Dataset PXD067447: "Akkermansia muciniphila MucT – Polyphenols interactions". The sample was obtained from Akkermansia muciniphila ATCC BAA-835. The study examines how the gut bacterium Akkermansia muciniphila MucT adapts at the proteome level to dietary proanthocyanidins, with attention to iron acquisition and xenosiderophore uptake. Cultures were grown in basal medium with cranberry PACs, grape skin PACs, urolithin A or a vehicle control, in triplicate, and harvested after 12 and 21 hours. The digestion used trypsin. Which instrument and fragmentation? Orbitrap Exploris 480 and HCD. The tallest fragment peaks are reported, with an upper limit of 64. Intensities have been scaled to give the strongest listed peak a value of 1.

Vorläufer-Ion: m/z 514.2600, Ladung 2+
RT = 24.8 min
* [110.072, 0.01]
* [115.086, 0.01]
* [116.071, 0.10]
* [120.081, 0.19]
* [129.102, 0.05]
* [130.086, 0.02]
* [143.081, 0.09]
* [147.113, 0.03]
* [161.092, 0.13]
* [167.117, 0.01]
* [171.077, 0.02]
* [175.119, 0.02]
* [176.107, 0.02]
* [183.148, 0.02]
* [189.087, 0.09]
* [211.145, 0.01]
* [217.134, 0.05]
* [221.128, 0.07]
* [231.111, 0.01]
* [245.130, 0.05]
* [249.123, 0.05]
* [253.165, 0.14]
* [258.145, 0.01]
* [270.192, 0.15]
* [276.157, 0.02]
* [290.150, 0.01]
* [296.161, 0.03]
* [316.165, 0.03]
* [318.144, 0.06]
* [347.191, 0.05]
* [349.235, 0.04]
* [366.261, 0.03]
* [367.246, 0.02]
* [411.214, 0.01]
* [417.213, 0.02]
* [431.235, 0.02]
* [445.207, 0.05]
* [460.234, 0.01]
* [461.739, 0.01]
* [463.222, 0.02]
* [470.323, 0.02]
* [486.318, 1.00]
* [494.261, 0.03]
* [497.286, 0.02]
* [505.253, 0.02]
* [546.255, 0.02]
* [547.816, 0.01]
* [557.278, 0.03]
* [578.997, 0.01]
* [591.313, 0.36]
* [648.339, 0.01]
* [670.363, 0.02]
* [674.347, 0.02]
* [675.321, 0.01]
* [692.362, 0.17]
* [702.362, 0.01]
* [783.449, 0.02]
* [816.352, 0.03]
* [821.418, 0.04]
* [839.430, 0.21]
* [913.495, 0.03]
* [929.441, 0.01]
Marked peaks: {"147.113": "y1", "276.157": "y2", "347.191": "y3", "494.261": "y4", "591.313": "y5", "296.161": "y5++", "692.362": "y6", "839.430": "y7", "189.087": "b2", "129.102": "y1-H2O", "130.086": "y1-NH3", "258.145": "y2-H2O", "674.347": "y6-H2O", "821.418": "y7-H2O", "411.214": "y7-H2O++", "461.739": "y8-H2O++", "171.077": "b2-H2O", "318.144": "b3-H2O", "161.092": "a2", "505.253": "precursor-H2O++", "316.165": "internal PFA", "417.213": "internal TPFA", "445.207": "internal PFAE", "120.081": "Imm-F"}
Putative peptide: STFTPFAEK, secure
Mods: none; Molecular formula: C48H70N10O15; Calculated mass: 1026.5022 Da; Precursor error: +3.1 ppm; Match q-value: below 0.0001; Protein match: UTP--glucose-1-phosphate uridylyltransferase (Amuc_1741, B2UMK3)